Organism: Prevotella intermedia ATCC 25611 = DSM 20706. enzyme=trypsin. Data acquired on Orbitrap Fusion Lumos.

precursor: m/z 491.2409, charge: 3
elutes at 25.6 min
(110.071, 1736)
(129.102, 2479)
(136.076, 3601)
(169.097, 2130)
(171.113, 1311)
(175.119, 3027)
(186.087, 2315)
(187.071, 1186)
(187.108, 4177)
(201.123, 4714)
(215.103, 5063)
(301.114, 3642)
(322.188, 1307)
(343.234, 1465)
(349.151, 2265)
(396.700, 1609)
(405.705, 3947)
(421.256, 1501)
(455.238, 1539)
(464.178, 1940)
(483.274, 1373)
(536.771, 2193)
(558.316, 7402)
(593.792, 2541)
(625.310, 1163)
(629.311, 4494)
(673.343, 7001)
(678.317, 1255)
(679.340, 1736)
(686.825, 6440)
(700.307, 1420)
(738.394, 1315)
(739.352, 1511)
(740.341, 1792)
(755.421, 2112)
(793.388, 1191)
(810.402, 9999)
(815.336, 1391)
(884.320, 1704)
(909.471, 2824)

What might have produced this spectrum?
VDANYVHN(deam)HVFR (very strong, 99%)

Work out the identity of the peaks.
175.119 [y1]; 322.188 [y2]; 421.256 [y3]; 558.316 [y4]; 673.343 [y5]; 810.402 [y6]; 405.705 [y6²⁺]; 909.471 [y7]; 455.238 [y7²⁺]; 536.771 [y8²⁺]; 593.792 [y9²⁺]; 629.311 [y10²⁺]; 686.825 [y11²⁺]; 215.103 [b2]; 678.317 [y11-NH3²⁺]; 187.108 [a2]; 186.087 [internal AN]; 187.071 [internal DA]; 301.114 [internal DAN]; 349.151 [internal ANY]; 464.178 [internal DANY]; 110.071 [Imm-H]; 136.076 [Imm-Y]

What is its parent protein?
Outer membrane protein Omp28 (CLI71_09425, A0A2A6ED78), residues 187 to 198 (not unique: other genes encoding it, 7).